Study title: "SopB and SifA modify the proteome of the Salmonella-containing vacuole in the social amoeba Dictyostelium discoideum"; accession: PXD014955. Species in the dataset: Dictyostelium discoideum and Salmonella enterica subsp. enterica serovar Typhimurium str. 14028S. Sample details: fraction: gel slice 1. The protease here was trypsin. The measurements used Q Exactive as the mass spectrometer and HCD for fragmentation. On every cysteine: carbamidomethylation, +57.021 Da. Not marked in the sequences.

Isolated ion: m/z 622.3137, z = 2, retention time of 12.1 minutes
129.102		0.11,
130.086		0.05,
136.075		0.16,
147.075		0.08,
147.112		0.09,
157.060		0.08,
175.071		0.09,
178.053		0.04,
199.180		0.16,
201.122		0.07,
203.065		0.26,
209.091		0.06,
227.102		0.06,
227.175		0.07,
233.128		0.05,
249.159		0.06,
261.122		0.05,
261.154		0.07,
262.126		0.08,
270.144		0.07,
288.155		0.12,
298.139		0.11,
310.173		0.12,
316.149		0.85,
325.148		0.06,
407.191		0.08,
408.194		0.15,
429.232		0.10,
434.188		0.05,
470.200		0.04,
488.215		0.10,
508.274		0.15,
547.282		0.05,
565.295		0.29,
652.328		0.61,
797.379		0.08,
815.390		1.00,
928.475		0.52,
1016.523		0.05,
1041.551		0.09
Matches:
1. SDILYSGPTYK - 99%
Modified residues: none
Chemical formula: C57H86N12O19
Calculated mass: 1242.6132 Da
Bonds covered: 8 of 10
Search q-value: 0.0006
Protein match: Metabotropic glutamate receptor-like protein E (grlE, Q54ET0)
Precursor neutral mass: 1242.613 Da
Peaks accounted for: y7+ = 815.390, b3+ = 316.149, y6+ = 652.328, y8+ = 928.475, y5+ = 565.295, b2+ = 203.065, imm(Y) = 136.075, IL-CO internal = 199.180, y4+ = 508.274, y2+ = 310.173, a3+ = 288.155, y1-H2O+ = 129.102, b3-H2O+ = 298.139, b4+ = 429.232, y1+ = 147.112, y9+ = 1041.551, a2+ = 175.071, y7-H2O+ = 797.379, IL internal = 227.175, y1-NH3+ = 130.086, y5-H2O+ = 547.282